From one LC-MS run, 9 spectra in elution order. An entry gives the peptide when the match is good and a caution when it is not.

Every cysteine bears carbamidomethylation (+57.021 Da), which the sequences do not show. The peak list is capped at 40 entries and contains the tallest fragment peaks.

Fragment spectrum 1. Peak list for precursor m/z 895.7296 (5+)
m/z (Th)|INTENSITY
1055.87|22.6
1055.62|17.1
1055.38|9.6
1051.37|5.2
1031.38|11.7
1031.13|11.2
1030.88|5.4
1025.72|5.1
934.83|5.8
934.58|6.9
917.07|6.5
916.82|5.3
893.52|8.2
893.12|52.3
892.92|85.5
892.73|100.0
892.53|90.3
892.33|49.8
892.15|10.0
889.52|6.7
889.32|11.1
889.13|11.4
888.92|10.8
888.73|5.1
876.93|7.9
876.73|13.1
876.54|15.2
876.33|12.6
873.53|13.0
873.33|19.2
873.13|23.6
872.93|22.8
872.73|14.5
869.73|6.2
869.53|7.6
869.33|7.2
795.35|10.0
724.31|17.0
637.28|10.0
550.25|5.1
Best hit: QKPFDEDDSEEEDDNNHHCDHNHEHSES(ph)GEASSSNDSK [35%] / QKPFDEDDSEEEDDNNHHCDHNHEHS(ph)ESGEASSSNDSK [15%] / QKPFDEDDS(ph)EEEDDNNHHCDHNHEHSESGEASSSNDSK [10%]
Localization is not certain.
Neutral mass: 4473.612 Da
Interpreted peaks under the best match: 550.25 (y5), 637.28 (y6), 724.31 (y7), 795.35 (y8), 892.33 (prec-NH3^5), 892.53 (prec-NH3^5+i), 892.73 (prec-NH3^5+2i), 892.92 (prec-NH3^5+3i)

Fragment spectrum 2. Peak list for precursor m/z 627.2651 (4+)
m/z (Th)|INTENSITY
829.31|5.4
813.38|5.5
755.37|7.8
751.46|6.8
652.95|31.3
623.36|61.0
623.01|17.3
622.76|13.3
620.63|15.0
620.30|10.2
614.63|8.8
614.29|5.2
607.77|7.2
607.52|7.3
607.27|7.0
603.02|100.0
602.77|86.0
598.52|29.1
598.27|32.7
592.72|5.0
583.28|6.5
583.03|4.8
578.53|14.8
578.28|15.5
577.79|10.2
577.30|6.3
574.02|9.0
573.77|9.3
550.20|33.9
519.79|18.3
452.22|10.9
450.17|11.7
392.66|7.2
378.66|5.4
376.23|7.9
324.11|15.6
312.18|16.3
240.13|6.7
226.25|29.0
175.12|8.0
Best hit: RS(ph)PEPHDSS(ph)EADSAEKPTHIR [55%] / RS(ph)PEPHDS(ph)SEADSAEKPTHIR [45%]
Localization is not certain.
Neutral mass: 2505.031 Da
Interpreted peaks under the best match: 175.12 (y1), 312.18 (y5^2), 324.11 (b2), 376.23 (y6^2), 392.66 (b6^2), 450.17 (b7^2), 452.22 (b4-H3PO4), 519.79 (y9^2), 550.20 (b4), 577.30 (y10^2), 592.72 (b10-H3PO4^2), 602.77 (prec-H3PO4^4), 603.02 (prec-H3PO4^4+i), 622.76 (prec-H2O^4), 623.01 (prec-NH3^4), 623.36 (y5), 652.95 (y17^3), 751.46 (y6), 755.37 (y14-H3PO4^2), 829.31 (b15-H3PO4^2)

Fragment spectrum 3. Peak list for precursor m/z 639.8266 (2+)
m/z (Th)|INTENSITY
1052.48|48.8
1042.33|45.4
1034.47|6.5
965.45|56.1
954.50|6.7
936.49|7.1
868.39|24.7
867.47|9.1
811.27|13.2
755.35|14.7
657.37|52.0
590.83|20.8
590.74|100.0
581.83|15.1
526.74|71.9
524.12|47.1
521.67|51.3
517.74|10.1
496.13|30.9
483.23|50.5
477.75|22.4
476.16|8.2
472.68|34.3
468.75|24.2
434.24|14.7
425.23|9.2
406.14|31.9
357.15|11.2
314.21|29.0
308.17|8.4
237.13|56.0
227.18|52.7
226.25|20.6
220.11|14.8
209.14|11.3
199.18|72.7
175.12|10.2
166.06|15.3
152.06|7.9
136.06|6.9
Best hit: IISPGGNTS(ph)PKK [75%] / IISPGGNT(ph)SPKK [15%]
Localization is not certain.
Protein: COP1-interacting protein 4 (CIP4, Q9C5U5)
Neutral mass: 1277.639 Da
Interpreted peaks under the best match: 199.18 (a2), 227.18 (b2), 314.21 (b3), 434.24 (y9-H3PO4^2), 477.75 (y10-H3PO4^2), 483.23 (y9^2), 517.74 (y10-H2O^2), 526.74 (y10^2), 590.83 (prec-H3PO4^2), 867.47 (y9-H3PO4), 868.39 (y8), 954.50 (y10-H3PO4), 965.45 (y9), 1034.47 (y10-H2O), 1052.48 (y10)

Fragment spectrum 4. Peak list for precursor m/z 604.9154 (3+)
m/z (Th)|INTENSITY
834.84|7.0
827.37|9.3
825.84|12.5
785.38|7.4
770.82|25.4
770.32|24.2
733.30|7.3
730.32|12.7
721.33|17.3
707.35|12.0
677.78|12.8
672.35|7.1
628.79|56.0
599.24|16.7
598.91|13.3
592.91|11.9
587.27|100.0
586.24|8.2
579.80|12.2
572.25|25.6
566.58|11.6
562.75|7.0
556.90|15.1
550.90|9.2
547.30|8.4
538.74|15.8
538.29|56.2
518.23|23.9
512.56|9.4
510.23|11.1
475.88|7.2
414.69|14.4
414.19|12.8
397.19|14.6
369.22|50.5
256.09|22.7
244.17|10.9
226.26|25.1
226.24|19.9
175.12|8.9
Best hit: GSEGQT(ph)PPGESRT(ph)PPR [70%] / GSEGQT(ph)PPGES(ph)RTPPR [25%]
Localization is not certain.
Protein: Probable inactive receptor kinase At2g26730 (At2g26730, O48788)
Neutral mass: 1811.724 Da
Interpreted peaks under the best match: 175.12 (y1), 256.09 (b3-H2O), 369.22 (y3), 397.19 (y6^2), 538.29 (y10-H3PO4^2), 538.74 (y9^2), 556.90 (y14^3), 572.25 (prec-H3PO4^3), 587.27 (y10^2), 598.91 (prec-H2O^3), 599.24 (prec-NH3^3), 628.79 (y11-H3PO4^2), 677.78 (y11^2), 721.33 (y13-H3PO4^2), 733.30 (y12-NH3^2), 770.32 (y13^2), 770.82 (b15-H3PO4^2), 825.84 (y14-H2O^2), 834.84 (y14^2)

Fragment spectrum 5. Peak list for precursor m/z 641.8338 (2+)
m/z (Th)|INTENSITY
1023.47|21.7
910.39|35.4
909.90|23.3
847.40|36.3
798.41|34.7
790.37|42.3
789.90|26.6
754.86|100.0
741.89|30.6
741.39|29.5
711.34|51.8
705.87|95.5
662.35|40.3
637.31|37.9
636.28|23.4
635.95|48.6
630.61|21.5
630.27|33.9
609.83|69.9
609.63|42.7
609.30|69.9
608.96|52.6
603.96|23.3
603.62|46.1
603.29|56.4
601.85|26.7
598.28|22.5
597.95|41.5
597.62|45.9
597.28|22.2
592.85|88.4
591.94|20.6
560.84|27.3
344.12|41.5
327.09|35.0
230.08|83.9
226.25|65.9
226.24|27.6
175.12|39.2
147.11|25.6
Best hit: S(ph)RTAPAM(ox)VIIK [80%] / SRT(ph)APAM(ox)VIIK [10%]
Localization is not certain.
Neutral mass: 1281.653 Da
Interpreted peaks under the best match: 147.11 (y1), 592.85 (prec-H3PO4^2), 609.83 (prec-CH4SO^2), 910.39 (b8), 1023.47 (b9)

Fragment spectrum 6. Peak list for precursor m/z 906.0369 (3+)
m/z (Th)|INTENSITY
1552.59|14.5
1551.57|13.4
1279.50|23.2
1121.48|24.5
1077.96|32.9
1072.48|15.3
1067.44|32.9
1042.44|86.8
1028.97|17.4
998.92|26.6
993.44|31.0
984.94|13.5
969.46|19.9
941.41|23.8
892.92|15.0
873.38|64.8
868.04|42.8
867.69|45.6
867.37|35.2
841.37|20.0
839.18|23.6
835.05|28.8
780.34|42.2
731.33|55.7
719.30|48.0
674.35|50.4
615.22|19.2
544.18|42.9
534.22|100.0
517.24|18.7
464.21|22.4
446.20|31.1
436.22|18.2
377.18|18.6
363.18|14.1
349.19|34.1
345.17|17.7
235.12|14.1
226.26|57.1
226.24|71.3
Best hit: (pyro)-QVS(ph)PSASDSNSRPLNQSS(ph)PSEQDR [60%] / (pyro)-QVS(ph)PSASDSNSRPLNQS(ph)SPSEQDR [25%]
Localization is not certain.
Protein: E3 ubiquitin-protein ligase RHF2A (RHF2A, Q9ZT42)
Neutral mass: 2715.089 Da
Interpreted peaks under the best match: 377.18 (b4-H3PO4), 464.21 (b5-H3PO4), 544.18 (b5-H2O), 615.22 (b6-H2O), 719.30 (y12^2), 731.33 (y6), 780.34 (y21^3), 873.38 (prec-H3PO4^3), 941.41 (y16^2), 993.44 (y18-H3PO4^2), 998.92 (y17^2), 1028.97 (y19-H3PO4^2), 1042.44 (y18^2), 1072.48 (y20-H3PO4^2), 1077.96 (y19^2), 1121.48 (y20^2), 1279.50 (b12)

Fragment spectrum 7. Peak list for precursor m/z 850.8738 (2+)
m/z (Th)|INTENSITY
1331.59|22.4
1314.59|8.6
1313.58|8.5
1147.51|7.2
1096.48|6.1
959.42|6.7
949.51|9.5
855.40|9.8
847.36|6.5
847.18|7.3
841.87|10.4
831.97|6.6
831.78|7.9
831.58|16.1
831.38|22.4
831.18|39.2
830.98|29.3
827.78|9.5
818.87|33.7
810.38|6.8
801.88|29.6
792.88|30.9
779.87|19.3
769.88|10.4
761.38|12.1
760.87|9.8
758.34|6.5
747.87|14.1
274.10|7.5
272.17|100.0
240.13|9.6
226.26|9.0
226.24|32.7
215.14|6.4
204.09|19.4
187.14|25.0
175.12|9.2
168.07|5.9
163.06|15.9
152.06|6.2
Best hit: GESLAM(ox)HLYETT(ph)PR [95%]
Modified residues: oxidation on M6 and phosphorylation on T12
Formula: C69H110N19O27PS
Mass error: +3.1 ppm
Backbone bonds with an ion: 7 of 13
Neutral mass: 1699.733 Da
Interpreted peaks: 175.12 (y1), 272.17 (y2), 274.10 (b3), 801.88 (prec-H3PO4^2), 818.87 (prec-CH4SO^2), 841.87 (prec-H2O^2), 855.40 (b8), 959.42 (y7), 1096.48 (y8), 1147.51 (b10), 1331.59 (b12-H3PO4)

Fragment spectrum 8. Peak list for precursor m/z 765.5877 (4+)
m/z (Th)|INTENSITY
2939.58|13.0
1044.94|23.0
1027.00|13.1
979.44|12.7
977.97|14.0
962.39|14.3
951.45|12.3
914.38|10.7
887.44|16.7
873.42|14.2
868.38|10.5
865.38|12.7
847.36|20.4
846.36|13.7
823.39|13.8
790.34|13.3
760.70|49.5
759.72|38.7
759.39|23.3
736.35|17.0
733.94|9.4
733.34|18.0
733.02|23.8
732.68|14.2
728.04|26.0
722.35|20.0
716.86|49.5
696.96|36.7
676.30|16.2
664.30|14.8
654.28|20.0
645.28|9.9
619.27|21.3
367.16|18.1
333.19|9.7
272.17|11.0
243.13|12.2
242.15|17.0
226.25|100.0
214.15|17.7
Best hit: VNDQYGRS(ph)PASLPDATPFTDGGGGGGGDTGR [65%] / VNDQYGRSPAS(ph)LPDATPFTDGGGGGGGDTGR [10%] / VNDQY(ph)GRSPASLPDATPFTDGGGGGGGDTGR [10%]
Localization is not certain.
Protein: AMP deaminase (AMPD, O80452)
Neutral mass: 3058.322 Da
Interpreted peaks under the best match: 333.19 (y3), 367.16 (y9^2), 619.27 (y7), 645.28 (y15-H2O^2), 654.28 (y15^2), 676.30 (y8), 790.34 (y10), 846.36 (y19^2), 847.36 (y11), 868.38 (y27^3), 962.39 (y12)

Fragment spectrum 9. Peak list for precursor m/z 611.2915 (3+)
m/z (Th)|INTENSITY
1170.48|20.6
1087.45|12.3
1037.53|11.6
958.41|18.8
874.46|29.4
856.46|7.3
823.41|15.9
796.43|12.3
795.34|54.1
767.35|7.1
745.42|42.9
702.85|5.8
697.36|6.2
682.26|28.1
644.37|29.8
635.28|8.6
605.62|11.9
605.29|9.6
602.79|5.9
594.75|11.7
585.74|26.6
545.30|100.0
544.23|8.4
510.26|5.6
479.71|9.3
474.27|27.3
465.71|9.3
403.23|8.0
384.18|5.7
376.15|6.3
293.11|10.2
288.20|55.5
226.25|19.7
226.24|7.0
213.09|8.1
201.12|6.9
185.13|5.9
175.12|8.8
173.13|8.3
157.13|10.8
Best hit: TRS(ph)EQLYETVAADIR [70%] / T(ph)RSEQLYETVAADIR [25%]
Localization is not certain.
Neutral mass: 1830.853 Da
Interpreted peaks under the best match: 173.13 (internal-TV-CO), 175.12 (y1), 201.12 (internal-TV), 288.20 (y2), 293.11 (internal-YE), 403.23 (y3), 474.27 (y4), 479.71 (b7^2), 510.26 (y9-H2O^2), 544.23 (b8^2), 545.30 (y5), 585.74 (b9-H2O^2), 594.75 (b9^2), 605.29 (prec-H2O^3), 605.62 (prec-H2O^3+i), 635.28 (b10-H2O^2), 644.37 (y6), 682.26 (b5), 697.36 (b6-H3PO4), 745.42 (y7), 767.35 (a6), 795.34 (b6), 856.46 (y8-H2O), 874.46 (y8), 958.41 (b7), 1037.53 (y9), 1087.45 (b8), 1170.48 (b9-H2O)

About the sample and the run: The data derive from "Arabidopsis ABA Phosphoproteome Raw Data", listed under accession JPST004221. Sample from Arabidopsis thaliana. Recorded for this sample: strain: Col-0; genotype: wild type; material: shoot; treatment: abscisic acid (ABA); dose: 50 µM; time: 90 min; extract: phosphopeptide enrichment (HAMMOC). Proteolysis was carried out with trypsin. Tandem mass spectra were obtained on Q Exactive by means of HCD fragmentation.